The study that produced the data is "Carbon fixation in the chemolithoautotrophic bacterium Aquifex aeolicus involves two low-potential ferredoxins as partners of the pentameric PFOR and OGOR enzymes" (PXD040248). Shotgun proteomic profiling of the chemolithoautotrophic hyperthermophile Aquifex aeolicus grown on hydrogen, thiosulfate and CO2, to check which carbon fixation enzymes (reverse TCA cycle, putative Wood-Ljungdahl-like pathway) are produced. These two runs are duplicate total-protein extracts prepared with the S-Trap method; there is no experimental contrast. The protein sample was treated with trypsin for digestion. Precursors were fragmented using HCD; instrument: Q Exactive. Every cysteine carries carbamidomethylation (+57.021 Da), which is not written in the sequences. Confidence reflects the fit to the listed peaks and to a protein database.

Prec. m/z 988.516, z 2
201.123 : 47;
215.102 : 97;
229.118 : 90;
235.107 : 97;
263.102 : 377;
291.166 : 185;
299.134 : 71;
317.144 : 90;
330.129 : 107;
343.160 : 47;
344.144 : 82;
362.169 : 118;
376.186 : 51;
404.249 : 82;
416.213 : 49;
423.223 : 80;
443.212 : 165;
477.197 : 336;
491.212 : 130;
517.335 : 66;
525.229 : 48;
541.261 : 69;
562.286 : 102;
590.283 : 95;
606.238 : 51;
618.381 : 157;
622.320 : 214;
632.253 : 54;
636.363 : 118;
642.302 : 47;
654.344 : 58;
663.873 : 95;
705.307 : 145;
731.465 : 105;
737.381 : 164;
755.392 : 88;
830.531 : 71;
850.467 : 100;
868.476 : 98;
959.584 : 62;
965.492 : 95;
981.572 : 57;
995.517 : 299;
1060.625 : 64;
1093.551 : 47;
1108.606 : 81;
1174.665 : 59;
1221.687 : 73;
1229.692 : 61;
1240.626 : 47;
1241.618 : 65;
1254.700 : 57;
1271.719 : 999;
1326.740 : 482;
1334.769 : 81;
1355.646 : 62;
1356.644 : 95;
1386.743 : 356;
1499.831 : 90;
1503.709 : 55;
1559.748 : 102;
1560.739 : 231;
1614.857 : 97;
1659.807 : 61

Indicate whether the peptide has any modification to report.
Modifications to report: none.

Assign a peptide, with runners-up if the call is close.
FDVDLDPNTEVITLIGSK [almost certain]

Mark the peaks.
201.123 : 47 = int(DL-CO);
215.102 : 97 = int(DV);
229.118 : 90 = int(DL);
235.107 : 97 = a2;
263.102 : 377 = b2;
291.166 : 185 = y3;
299.134 : 71 = unknown;
317.144 : 90 = unknown;
330.129 : 107 = int(DVD);
343.160 : 47 = unknown;
344.144 : 82 = int(DLD);
362.169 : 118 = b3;
376.186 : 51 = unknown;
404.249 : 82 = y4;
416.213 : 49 = unknown;
423.223 : 80 = unknown;
443.212 : 165 = int(DVDL);
477.197 : 336 = b4;
491.212 : 130 = unknown;
517.335 : 66 = y5;
525.229 : 48 = unknown;
541.261 : 69 = int(PNTEV);
562.286 : 102 = a5;
590.283 : 95 = b5;
606.238 : 51 = unknown;
618.381 : 157 = y6;
622.320 : 214 = unknown;
632.253 : 54 = unknown;
636.363 : 118 = y12 2+;
642.302 : 47 = unknown;
654.344 : 58 = int(PNTEVI);
663.873 : 95 = unknown;
705.307 : 145 = b6;
731.465 : 105 = y7;
737.381 : 164 = unknown;
755.392 : 88 = unknown;
830.531 : 71 = y8;
850.467 : 100 = unknown;
868.476 : 98 = unknown;
959.584 : 62 = y9;
965.492 : 95 = unknown;
981.572 : 57 = unknown;
995.517 : 299 = unknown;
1060.625 : 64 = y10;
1093.551 : 47 = unknown;
1108.606 : 81 = unknown;
1174.665 : 59 = y11;
1221.687 : 73 = unknown;
1229.692 : 61 = unknown;
1240.626 : 47 = unknown;
1241.618 : 65 = unknown;
1254.700 : 57 = y12-NH3;
1271.719 : 999 = y12;
1326.740 : 482 = unknown;
1334.769 : 81 = unknown;
1355.646 : 62 = unknown;
1356.644 : 95 = unknown;
1386.743 : 356 = y13;
1499.831 : 90 = y14;
1503.709 : 55 = unknown;
1559.748 : 102 = unknown;
1560.739 : 231 = unknown;
1614.857 : 97 = y15;
1659.807 : 61 = unknown
Further peaks fit a co-eluting peptide: TSQVGFDFQDISQVFEK (2+, m/z 987.98): b3 317.14, b4 416.21, y3 423.22, y6 737.38, y7 850.47, y8 965.49, y9 1093.55, y10 1240.63, y11 1355.65